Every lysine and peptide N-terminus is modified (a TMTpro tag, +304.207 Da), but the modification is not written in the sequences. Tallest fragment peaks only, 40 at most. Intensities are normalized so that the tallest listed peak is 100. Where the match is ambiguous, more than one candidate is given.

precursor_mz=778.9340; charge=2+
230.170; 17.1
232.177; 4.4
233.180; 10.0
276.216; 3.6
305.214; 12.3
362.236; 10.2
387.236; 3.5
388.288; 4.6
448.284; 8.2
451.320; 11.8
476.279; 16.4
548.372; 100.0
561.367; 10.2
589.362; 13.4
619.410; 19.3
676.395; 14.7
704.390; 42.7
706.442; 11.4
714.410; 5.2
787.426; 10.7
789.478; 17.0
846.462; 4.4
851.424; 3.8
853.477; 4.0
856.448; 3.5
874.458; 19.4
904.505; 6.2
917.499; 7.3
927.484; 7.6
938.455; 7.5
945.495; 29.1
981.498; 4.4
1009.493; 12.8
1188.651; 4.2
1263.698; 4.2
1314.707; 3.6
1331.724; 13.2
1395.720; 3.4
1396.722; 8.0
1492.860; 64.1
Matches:
  GNLDM[Oxidation]SAPK (0.99)
Mods: oxidation on M5 | Share of listed intensity explained: 69% | Bonds covered: 8 of 8 | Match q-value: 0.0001
Matched peaks:
230.170; 17.1 <?>
232.177; 4.4 <?>
233.180; 10.0 <?>
276.216; 3.6 <?>
305.214; 12.3 <tag ion>
362.236; 10.2 <b1>
387.236; 3.5 <?>
388.288; 4.6 <?>
448.284; 8.2 <a2>
451.320; 11.8 <y1>
476.279; 16.4 <b2>
548.372; 100.0 <y2>
561.367; 10.2 <a3>
589.362; 13.4 <b3>
619.410; 19.3 <y3>
676.395; 14.7 <a4>
704.390; 42.7 <b4>
706.442; 11.4 <y4>
714.410; 5.2 <?>
787.426; 10.7 <b5-CH4SO>
789.478; 17.0 <y5-CH4SO>
846.462; 4.4 <?>
851.424; 3.8 <b5>
853.477; 4.0 <y5>
856.448; 3.5 <?>
874.458; 19.4 <b6-CH4SO>
904.505; 6.2 <y6-CH4SO>
917.499; 7.3 <?>
927.484; 7.6 <?>
938.455; 7.5 <b6>
945.495; 29.1 <b7-CH4SO>
981.498; 4.4 <a7>
1009.493; 12.8 <b7>
1188.651; 4.2 <?>
1263.698; 4.2 <?>
1314.707; 3.6 <?>
1331.724; 13.2 <?>
1395.720; 3.4 <?>
1396.722; 8.0 <?>
1492.860; 64.1 <?>

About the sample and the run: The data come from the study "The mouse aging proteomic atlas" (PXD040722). Sampled organism(s): Mus musculus. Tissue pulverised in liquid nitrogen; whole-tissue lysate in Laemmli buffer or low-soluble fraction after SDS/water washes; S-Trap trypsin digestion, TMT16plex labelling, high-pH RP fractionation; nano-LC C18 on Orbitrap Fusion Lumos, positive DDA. Sample details: strain: C57BL/6J; genotype: wild type; mixed in run: ages 6, 15, 24 and 30 months. The digest was prepared with trypsin. Instrument of acquisition: Orbitrap Fusion Lumos.